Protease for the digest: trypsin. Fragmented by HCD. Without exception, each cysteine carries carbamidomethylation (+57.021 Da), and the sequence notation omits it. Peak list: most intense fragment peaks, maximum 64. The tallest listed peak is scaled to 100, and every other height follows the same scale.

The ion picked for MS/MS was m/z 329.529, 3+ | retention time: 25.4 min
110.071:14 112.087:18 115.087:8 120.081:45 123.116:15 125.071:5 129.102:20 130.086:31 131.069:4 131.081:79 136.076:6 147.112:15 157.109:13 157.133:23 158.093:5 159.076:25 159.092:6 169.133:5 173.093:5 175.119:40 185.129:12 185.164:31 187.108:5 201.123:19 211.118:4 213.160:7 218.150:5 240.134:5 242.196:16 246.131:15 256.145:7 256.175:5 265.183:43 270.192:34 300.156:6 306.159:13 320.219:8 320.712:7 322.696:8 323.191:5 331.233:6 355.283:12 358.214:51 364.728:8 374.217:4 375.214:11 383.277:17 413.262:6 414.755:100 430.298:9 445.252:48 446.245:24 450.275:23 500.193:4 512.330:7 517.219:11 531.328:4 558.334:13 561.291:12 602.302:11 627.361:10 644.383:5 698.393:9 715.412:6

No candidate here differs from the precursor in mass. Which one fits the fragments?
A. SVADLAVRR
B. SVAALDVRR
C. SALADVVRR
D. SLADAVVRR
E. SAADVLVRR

C = SALADVVRR.

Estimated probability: 99%
Assignments: y1 at 175.12; y4²⁺ at 265.18; y5 at 644.38; y5²⁺ at 322.70; y6²⁺ at 358.21; y7²⁺ at 414.76; y8²⁺ at 450.28; b2 at 159.08; y1-H2O at 157.11; y1-NH3 at 158.09; y3-NH3 at 413.26; y4-NH3 at 512.33; y5-NH3 at 627.36; y6-NH3 at 698.39; a2 at 131.08; int. LAD at 300.16; R-NH3 immonium at 112.09